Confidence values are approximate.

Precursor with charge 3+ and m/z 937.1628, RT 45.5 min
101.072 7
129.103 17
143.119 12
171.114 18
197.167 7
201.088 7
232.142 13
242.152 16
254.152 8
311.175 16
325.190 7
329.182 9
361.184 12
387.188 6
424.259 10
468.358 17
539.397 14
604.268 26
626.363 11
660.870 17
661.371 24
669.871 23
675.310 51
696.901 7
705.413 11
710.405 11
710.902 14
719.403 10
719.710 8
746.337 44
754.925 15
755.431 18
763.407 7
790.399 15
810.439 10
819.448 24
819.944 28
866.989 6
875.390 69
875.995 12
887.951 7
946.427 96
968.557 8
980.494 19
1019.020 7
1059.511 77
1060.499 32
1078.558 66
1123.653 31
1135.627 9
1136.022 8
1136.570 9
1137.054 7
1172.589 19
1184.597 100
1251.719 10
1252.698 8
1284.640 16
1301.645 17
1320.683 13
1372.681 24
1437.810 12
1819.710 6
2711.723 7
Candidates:
#1 KILLAGEGGQGVQSVAEILAEAANEEGR [50%]
#2 KILLAGEGGQGVQSVAEIIAEAANEEGR [50%]
These differ only by I and L, which have the same mass.
Neutral mass: 2808.467 Da
Annotated peaks, assuming the first: y2 = 232.142 | y3 = 361.184 | y5 = 604.268 | y6 = 675.310 | y7 = 746.337 | y8 = 875.390 | y9 = 946.427 | y10 = 1059.511 | y11 = 1172.589 | y12 = 1301.645 | y13 = 1372.681 | y26 2+ = 1284.640 | b4 = 468.358 | b5 = 539.397 | b12 = 1123.653 | b13 = 1251.719 | b13 2+ = 626.363 | b14 2+ = 669.871 | b15 = 1437.810 | b15 2+ = 719.403 | b16 2+ = 754.925 | b17 2+ = 819.448 | b18 2+ = 875.995 | b14-H2O 2+ = 660.870 | b14-NH3 2+ = 661.371 | b15-H2O 2+ = 710.405 | b15-NH3 2+ = 710.902 | b17-H2O 2+ = 810.439 | b18-H2O 2+ = 866.989 | VA-CO internal = 143.119 | VA internal = 171.114 | AE internal = 201.088 | LAG internal = 242.152 | SVAE internal = 387.188 | imm(Q) = 101.072 | b16 2+ iso1 = 755.431 | b17 2+ iso1 = 819.944

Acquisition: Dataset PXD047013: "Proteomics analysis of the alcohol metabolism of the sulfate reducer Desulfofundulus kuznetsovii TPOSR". The sample originates from Desulfofundulus sp. TPOSR. Experimental condition: strain: TPOSR (DSM 110707); genome: GCF_011393055.1; material: cells; treatment: lactate (20 mM) as electron donor; time: mid-exponential phase. The peptides come from proteins digested with trypsin. Mass spectrometer: Orbitrap Exploris 480. Fragmentation method: HCD.